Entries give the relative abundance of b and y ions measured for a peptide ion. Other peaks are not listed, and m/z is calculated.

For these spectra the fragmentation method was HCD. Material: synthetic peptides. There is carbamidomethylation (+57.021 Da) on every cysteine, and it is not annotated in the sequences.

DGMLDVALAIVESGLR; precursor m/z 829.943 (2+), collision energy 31
175.119 9 y1
288.203 3 y2
304.096 43 b3
345.224 7 y3
417.180 13 b4
432.257 15 y4
532.207 24 b5
561.299 17 y5
631.276 14 b6
660.367 44 y6
702.313 16 b7
773.452 50 y7
815.397 8 b8
844.489 84 y8
886.434 10 b9
957.573 64 y9
1028.610 100 y10
1127.678 30 y11
1242.705 43 y12
1355.789 9 y13

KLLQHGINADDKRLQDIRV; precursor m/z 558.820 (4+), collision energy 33
118.086 12 y1
242.186 9 b2
274.187 4 y2
302.184 8 b8^3
310.698 11 b5^2
339.208 23 b6^2
355.270 2 b3
381.560 1 y9^3
387.271 100 y3
395.750 5 b7^2
443.581 2 y11^3
445.246 2 b12^3
450.275 1 y7^2
452.772 7 b8^2
481.595 4 y12^3
483.329 3 b4
488.290 2 b9^2
502.298 16 y4
514.322 94 y8^2
538.297 7 y14^3
545.804 4 b10^2
571.836 9 y9^2
583.983 21 y15^3
603.317 13 b11^2
616.003 12 b16^3
626.670 2 y16^3
629.349 8 y10^2
630.357 4 y5
664.364 16 y17^3
664.868 11 y11^2
677.409 6 b6
702.059 22 y18^3
721.889 38 y12^2
745.415 2 b13^2
778.431 9 y13^2
806.942 21 y14^2
875.471 26 y15^2
939.501 2 y16^2

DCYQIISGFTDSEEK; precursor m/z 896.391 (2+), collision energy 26
276.065 42 b2
276.155 4 y2
439.128 15 b3
492.230 4 y4
567.187 43 b4
607.257 6 y5
680.271 45 b5
708.305 12 y6
758.862 3 y13^2
793.355 11 b6
855.373 10 y7
880.387 6 b7
912.395 40 y8
999.427 98 y9
1112.511 100 y10
1225.595 42 y11
1353.653 13 y12
1516.717 13 y13

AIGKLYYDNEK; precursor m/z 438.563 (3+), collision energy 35
147.113 55 y1
185.128 27 b2
242.150 7 b3
276.155 14 y2
390.198 55 y3
505.225 57 y4
536.769 10 y8^2
565.280 35 y9^2
621.822 7 y10^2
668.289 78 y5
831.352 100 y6
944.436 91 y7

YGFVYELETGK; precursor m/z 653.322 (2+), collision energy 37
147.113 16 y1
204.134 30 y2
221.092 80 b2
305.182 100 y3
368.160 55 b3
434.225 39 y4
467.229 3 b4
547.309 50 y5
676.351 34 y6
839.415 94 y7
938.483 31 y8
1085.551 6 y9
1142.573 12 y10

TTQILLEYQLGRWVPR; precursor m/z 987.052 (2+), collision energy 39
175.119 51 y1
203.103 25 b2
272.172 80 y2
331.161 100 b3
371.240 21 y3
444.245 73 b4
557.319 47 y4
557.329 47 b5
587.828 73 y9^2
652.349 9 y10^2
708.891 15 y11^2
708.896 15 b12^2
765.433 26 y12^2
770.442 9 y6
799.456 9 b7
821.975 22 y13^2
883.526 9 y7
886.004 18 y14^2
936.528 14 y15^2
1174.648 17 y9
1260.683 12 b11
1303.691 21 y10
1416.775 51 y11
1416.785 51 b12
1529.859 22 y12
1701.932 10 b14

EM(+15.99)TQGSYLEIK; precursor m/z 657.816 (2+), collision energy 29
147.113 29 y1
260.197 42 y2
277.085 33 b2
376.713 1 y6^2
378.133 5 b3
389.239 20 y3
469.253 2 y8^2
502.324 18 y4
506.192 1 b4
519.777 7 y9^2
563.213 1 b5
593.295 1 y10^2
665.387 18 y5
752.419 18 y6
809.440 100 y7
813.308 1 b7
926.392 1 b8
937.499 19 y8
1038.547 47 y9
1055.435 1 b9
1168.519 1 b10